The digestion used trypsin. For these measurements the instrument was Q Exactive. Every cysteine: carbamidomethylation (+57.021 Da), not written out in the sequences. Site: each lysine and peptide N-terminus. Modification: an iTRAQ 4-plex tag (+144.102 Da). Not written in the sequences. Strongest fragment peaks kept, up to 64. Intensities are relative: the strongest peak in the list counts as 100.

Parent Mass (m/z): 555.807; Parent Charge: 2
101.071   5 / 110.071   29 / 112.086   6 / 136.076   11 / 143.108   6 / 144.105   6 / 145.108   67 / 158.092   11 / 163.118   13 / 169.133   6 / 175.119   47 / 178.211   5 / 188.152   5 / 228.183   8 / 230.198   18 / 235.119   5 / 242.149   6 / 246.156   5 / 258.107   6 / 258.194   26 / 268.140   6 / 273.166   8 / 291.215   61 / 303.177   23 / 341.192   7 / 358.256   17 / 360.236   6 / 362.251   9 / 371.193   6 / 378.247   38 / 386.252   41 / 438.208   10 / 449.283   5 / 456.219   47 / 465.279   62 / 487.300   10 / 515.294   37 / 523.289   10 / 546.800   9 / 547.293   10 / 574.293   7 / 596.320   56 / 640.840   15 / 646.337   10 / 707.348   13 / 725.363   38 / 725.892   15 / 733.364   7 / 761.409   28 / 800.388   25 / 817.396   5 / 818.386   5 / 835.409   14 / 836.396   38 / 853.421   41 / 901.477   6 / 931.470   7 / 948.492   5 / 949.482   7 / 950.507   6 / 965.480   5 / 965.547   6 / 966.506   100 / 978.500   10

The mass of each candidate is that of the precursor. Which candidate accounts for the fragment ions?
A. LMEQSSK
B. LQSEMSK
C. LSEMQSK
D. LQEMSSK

Answer: D
A count of matched b and y ions gives 7 for A, 7 for B, 5 for C and 11 for D.

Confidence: very strong
Assigned peaks: 145.108 -> tag ion, 465.279 -> y3, 291.215 -> y1, 596.320 -> y4, 853.421 -> y6, 386.252 -> b2, 725.363 -> y5, 836.396 -> y6-NH3, 378.247 -> y2, 515.294 -> b3, 258.194 -> b1, 230.198 -> a1, 358.256 -> a2, 835.409 -> y6-H2O, 707.348 -> y5-H2O, 547.293 -> p-NH3^2, 646.337 -> b4, 487.300 -> a3, 546.800 -> p-H2O^2, 733.364 -> b5, 258.107 -> int. QE, 360.236 -> y2-H2O, 101.071 -> imm. Q